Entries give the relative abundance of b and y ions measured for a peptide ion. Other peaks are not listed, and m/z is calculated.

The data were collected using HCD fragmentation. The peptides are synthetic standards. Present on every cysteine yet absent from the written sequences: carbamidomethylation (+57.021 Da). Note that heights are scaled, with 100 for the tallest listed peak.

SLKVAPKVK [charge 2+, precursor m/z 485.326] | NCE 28
147.113 [100%] [y1]
201.123 [16%] [b2]
385.268 [25%] [y7²⁺]
499.324 [11%] [b5]
542.366 [11%] [y5]
641.434 [23%] [y6]
769.529 [11%] [y7]

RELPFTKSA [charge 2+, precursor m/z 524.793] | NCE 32
177.087 [19%] [y2]
248.648 [5%] [b4²⁺]
286.151 [4%] [b2]
305.182 [19%] [y3]
322.182 [1%] [b5²⁺]
372.706 [3%] [b6²⁺]
399.235 [29%] [b3]
406.230 [7%] [y4]
436.753 [3%] [b7²⁺]
480.269 [53%] [b8²⁺]
496.288 [4%] [b4]
553.298 [1%] [y5]
643.356 [68%] [b5]
650.351 [4%] [y6]
744.404 [100%] [b6]
763.435 [1%] [y7]
872.499 [27%] [b7]
892.477 [1%] [y8]

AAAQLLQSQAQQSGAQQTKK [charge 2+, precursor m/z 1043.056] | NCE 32
143.081 [9%] [b2]
147.113 [3%] [y1]
214.119 [13%] [b3]
275.208 [10%] [y2]
342.177 [52%] [b4]
376.255 [21%] [y3]
455.261 [68%] [b5]
504.314 [16%] [y4]
568.345 [45%] [b6]
632.373 [17%] [y5]
695.358 [5%] [y13²⁺]
696.404 [21%] [b7]
703.410 [9%] [y6]
759.387 [10%] [y14²⁺]
760.431 [31%] [y7]
783.436 [12%] [b8]
815.929 [18%] [y15²⁺]
847.463 [50%] [y8]
872.471 [19%] [y16²⁺]
911.495 [6%] [b9]
936.500 [11%] [y17²⁺]
972.019 [14%] [y18²⁺]
975.522 [26%] [y9]
982.532 [12%] [b10]
1007.537 [3%] [y19²⁺]
1103.580 [29%] [y10]
1110.590 [5%] [b11]
1174.617 [60%] [y11]
1238.649 [4%] [b12]
1302.676 [31%] [y12]
1389.708 [100%] [y13]
1517.767 [60%] [y14]
1630.851 [47%] [y15]
1743.935 [13%] [y16]